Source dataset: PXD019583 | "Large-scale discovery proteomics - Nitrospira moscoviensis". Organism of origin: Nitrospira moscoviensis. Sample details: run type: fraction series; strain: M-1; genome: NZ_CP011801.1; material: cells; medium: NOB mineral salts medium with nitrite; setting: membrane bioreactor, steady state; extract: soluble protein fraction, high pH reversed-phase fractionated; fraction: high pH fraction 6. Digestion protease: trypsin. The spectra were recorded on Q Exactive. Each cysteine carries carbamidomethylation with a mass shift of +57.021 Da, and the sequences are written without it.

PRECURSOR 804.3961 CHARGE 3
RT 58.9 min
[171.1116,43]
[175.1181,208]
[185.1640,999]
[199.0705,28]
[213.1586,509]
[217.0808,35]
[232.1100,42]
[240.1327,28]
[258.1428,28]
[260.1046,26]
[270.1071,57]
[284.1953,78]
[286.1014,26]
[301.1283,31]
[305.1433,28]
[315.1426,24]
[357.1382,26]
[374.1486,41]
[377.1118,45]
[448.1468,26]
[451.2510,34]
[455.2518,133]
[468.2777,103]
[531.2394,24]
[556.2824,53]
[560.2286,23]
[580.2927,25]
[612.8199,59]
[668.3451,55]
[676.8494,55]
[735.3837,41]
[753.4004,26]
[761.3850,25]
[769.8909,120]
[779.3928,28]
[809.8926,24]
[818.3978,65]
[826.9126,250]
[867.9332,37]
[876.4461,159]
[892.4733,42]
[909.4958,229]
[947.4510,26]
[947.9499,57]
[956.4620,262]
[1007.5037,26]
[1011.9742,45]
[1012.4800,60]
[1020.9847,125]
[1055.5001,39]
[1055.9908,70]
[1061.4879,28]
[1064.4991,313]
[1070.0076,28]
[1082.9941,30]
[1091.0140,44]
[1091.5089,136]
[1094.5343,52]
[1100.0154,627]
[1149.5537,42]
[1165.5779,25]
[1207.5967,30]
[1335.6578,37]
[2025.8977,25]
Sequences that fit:
- LVASECVNWQLSDLQAEHRR (confident)
Modifications: only the fixed ones; Chemical formula: C102H163N33O33S; Monoisotopic mass: 2410.1812 Da; Precursor mass error: -6.1 ppm; Matched intensity: 93%; Bonds covered: 14 of 19; Source protein: Uncharacterized protein (NITMOv2_3625, A0A0K2GHC7); Organism: Nitrospira moscoviensis; Measured neutral mass: 2410.166 Da; Order not shown by the fragments: S12-D13, L14-E17, H18-R19
Fragment assignments:
| m/z | ion |
|---|---|
| 185.16 | a2+ |
| 1100.02 | y18++ |
| 213.16 | b2+ |
| 1064.50 | y17++ |
| 956.46 | y15++ |
| 826.91 | y13++ |
| 909.50 | y7+ |
| 175.12 | y1+ |
| 876.45 | y14++ |
| 1091.51 | y18-NH3++ |
| 455.25 | y7++ |
| 1020.98 | y16++ |
| 769.89 | y12++ |
| 468.28 | y3+ |
| 284.20 | b3+ |
| 1055.99 | y17-NH3++ |
| 818.40 | y13-NH3++ |
| 1012.48 | y16-H2O++ isotope |
| 612.82 | y10++ |
| 947.95 | y15-NH3++ |
| 668.35 | y11-NH3++ |
| 676.85 | y11++ |
| 556.28 | y9++ |
| 1094.53 | y9-NH3+ |
| 377.11 | internal-SEC |
| 1011.97 | y16-H2O++ |
| 1091.01 | y18-H2O++ |
| 171.11 | internal-VA |
| 1149.55 | y19++ |
| 892.47 | y7-NH3+ |
| 232.11 | internal-CV-CO |
| 374.15 | internal-CVN |
| 1055.50 | y17-H2O++ |
| 867.93 | y14-NH3++ |
| 1335.66 | y11-NH3+ |
| 217.08 | internal-SE |
| 451.25 | y3-NH3+ |
| 301.13 | internal-NW |
| 240.13 | internal-VAS-H2O |
| 779.39 | y6-NH3+ |
| 199.07 | internal-SE-H2O |
| 258.14 | internal-VAS |
| 448.15 | internal-ASEC |
| 947.45 | y15-H2O++ |
| 1007.50 | y8-NH3+ |
| 260.10 | internal-CV |
| 580.29 | y4-NH3+ |
| 761.39 | y12-NH3++ |
| 315.14 | internal-WQ |
| 560.23 | internal-CVNW |